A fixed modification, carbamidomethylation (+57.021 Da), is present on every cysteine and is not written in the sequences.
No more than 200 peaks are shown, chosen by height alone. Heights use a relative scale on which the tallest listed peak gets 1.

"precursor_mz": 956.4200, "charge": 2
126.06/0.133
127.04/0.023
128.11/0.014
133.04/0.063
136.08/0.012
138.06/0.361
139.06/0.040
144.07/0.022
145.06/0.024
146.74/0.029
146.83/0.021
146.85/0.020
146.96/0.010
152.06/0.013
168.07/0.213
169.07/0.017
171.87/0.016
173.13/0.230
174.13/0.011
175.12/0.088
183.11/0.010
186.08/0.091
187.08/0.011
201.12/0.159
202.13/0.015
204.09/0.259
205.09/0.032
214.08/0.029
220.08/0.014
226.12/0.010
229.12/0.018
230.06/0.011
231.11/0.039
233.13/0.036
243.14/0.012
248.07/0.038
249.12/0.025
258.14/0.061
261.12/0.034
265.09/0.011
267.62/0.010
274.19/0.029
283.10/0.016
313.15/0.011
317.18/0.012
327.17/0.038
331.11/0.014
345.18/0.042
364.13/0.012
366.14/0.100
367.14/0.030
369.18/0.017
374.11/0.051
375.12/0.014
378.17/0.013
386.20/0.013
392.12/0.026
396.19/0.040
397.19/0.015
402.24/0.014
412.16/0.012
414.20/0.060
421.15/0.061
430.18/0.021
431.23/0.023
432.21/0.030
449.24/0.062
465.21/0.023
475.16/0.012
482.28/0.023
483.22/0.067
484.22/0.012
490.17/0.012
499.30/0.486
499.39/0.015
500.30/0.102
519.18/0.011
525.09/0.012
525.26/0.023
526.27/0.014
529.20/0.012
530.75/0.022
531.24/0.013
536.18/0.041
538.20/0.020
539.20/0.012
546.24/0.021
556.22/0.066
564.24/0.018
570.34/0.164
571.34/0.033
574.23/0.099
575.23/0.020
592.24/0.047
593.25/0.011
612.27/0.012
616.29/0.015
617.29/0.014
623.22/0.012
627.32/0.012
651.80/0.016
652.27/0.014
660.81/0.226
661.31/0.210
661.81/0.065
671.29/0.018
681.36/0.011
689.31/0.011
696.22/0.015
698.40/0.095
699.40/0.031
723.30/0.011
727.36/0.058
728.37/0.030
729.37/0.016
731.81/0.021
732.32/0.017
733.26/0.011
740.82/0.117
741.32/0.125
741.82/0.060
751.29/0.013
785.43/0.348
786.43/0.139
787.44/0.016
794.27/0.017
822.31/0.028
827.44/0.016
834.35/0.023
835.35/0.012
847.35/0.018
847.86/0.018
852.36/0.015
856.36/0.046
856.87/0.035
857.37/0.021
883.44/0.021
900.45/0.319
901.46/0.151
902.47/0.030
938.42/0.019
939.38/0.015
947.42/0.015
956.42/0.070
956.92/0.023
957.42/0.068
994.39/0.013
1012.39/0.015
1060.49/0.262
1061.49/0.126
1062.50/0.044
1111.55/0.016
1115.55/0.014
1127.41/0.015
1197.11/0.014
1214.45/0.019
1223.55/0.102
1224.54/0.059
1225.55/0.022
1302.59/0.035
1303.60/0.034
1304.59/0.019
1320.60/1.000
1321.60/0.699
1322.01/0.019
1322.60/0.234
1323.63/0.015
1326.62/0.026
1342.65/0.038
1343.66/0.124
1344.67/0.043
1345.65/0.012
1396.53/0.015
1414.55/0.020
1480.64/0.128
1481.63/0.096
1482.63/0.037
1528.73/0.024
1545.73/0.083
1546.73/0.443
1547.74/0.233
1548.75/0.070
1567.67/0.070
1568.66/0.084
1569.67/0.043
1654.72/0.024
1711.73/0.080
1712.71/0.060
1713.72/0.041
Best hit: TVGSSCPYCDSQAPQVR
Confidence: confident, 99%
PTMs: only the fixed ones
Formula: C77H122N24O29S2
Precursor error: +0.2 ppm
Share of listed intensity explained: 63%
Bond coverage: 15 of 16
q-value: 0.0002
Species: Aspergillus oryzae
Measured neutral mass: 1910.825 Da
Fragment annotation:
| m/z | ion |
|---|---|
| 175.12 | y1 +R |
| 274.19 | y2 +V |
| 402.24 | y3 +Q |
| 499.30 | y4 +P |
| 570.34 | y5 +A |
| 698.40 | y6 +Q |
| 785.43 | y7 +S |
| 900.45 | y8 +D |
| 1060.49 | y9 +C |
| 530.75 | y9 2+ |
| 1223.55 | y10 +Y |
| 1320.60 | y11 +P |
| 660.81 | y11 2+ |
| 1480.64 | y12 +C |
| 740.82 | y12 2+ |
| 1567.67 | y13 +S |
| 1711.73 | y15 +GS |
| 856.36 | y15 2+ |
| 201.12 | b2 +TV |
| 258.14 | b3 +G |
| 345.18 | b4 +S |
| 432.21 | b5 +S |
| 592.24 | b6 +C |
| 852.36 | b8 +PY |
| 1012.39 | b9 +C |
| 1127.41 | b10 +D |
| 1214.45 | b11 +S |
| 482.28 | y4-NH3 |
| 1302.59 | y11-H2O |
| 651.80 | y11-H2O 2+ |
| 731.81 | y12-H2O 2+ |
| 847.35 | y15-H2O 2+ |
| 183.11 | b2-H2O |
| 327.17 | b4-H2O |
| 414.20 | b5-H2O |
| 574.23 | b6-H2O |
| 671.29 | b7-H2O |
| 834.35 | b8-H2O |
| 994.39 | b9-H2O |
| 1396.53 | b13-NH3 |
| 173.13 | a2 |
| 317.18 | a4 |
| 564.24 | a6 |
| 947.42 | parent-H2O 2+ |
| 956.42 | parent 2+ |
| 145.06 | int(GS) |
| 220.08 | int(SC-CO) |
| 226.12 | int(PQ) |
| 230.06 | int(SC-H2O) |
| 233.13 | int(PY-CO) |
| 248.07 | int(SC) |
| 261.12 | int(PY) |
| 392.12 | int(GSSC) |
| 536.18 | int(PYCD) |
| 133.04 | imm(C(cam)) |
| 136.08 | imm(Y) |
| 174.13 | a2 isotope |
| 202.13 | b2 isotope |
| 500.30 | y4 isotope |
| 571.34 | y5 isotope |
| 575.23 | b6-H2O isotope |
| 661.31 | y11 2+ isotope |
| 661.81 | y11 2+ 2nd isotope |
| 699.40 | y6 isotope |
| 732.32 | y12-H2O 2+ isotope |
| 741.32 | y12 2+ isotope |
| 741.82 | y12 2+ 2nd isotope |
| 786.43 | y7 isotope |
| 835.35 | b8-H2O isotope |
| 847.86 | y15-H2O 2+ isotope |
| 856.87 | y15 2+ isotope |
| 857.37 | y15 2+ 2nd isotope |
| 901.46 | y8 isotope |
| 956.92 | parent 2+ isotope |
| 1061.49 | y9 isotope |
| 1062.50 | y9 2nd isotope |
| 1224.54 | y10 isotope |
| 1225.55 | y10 2nd isotope |
| 1303.60 | y11-H2O isotope |
| 1321.60 | y11 isotope |
| 1322.60 | y11 2nd isotope |
| 1481.63 | y12 isotope |
| 1482.63 | y12 2nd isotope |

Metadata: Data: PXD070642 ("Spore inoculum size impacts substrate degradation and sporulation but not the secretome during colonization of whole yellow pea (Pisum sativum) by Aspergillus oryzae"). The study covers Lathyrus oleraceus and Aspergillus oryzae RIB40. Digestion of the proteins employed trypsin. Measured on Orbitrap Exploris 480.